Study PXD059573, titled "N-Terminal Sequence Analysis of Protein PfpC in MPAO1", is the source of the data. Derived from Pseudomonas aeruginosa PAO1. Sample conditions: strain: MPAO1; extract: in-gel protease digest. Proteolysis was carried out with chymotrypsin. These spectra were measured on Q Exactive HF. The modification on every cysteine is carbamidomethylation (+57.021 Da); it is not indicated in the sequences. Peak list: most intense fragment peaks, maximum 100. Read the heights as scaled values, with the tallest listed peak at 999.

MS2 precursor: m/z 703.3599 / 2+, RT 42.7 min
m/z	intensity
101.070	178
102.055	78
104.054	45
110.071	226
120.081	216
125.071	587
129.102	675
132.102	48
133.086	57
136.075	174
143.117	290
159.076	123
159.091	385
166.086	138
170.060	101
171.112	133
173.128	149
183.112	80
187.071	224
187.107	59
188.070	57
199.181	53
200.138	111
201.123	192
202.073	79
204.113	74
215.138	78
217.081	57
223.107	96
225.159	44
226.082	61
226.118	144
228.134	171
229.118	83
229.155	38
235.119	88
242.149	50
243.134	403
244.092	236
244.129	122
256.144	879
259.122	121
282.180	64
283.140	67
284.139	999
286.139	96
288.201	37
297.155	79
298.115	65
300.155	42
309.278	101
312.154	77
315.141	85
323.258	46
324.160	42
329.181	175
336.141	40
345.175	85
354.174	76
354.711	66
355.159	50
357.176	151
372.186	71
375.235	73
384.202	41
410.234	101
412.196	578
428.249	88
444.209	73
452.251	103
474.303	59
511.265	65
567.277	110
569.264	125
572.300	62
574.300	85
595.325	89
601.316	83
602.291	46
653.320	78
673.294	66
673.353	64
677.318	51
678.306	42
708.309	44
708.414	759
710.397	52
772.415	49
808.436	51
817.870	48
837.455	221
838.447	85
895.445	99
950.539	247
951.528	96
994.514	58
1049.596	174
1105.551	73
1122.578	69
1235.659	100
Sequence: PWQVSLQDKTGF, 0.99
Calculated mass: 1404.7038 Da | Bond coverage: 8 of 11 | Organism: Bos taurus | Stretches of unproven order: P1-W2, S5-Q7
Peak identities: 101.070 (Imm-Q), 120.081 (Imm-F), 159.091 (Imm-W), 166.086 (y1), 223.107 (y2), 256.144 (a2), 284.139 (b2), 324.160 (y3), 329.181 (int(SLQ)), 345.175 (int(DKT)), 357.176 (int(LQD)), 372.186 (int(QDK)), 384.202 (a3), 412.196 (b3), 428.249 (int(QVSL)), 444.209 (int(SLQD)), 452.251 (y4), 511.265 (b4), 567.277 (y5), 677.318 (y6-H2O), 678.306 (y6-NH3), 895.445 (y8), 994.514 (y9), 1105.551 (y10-NH3), 1122.578 (y10)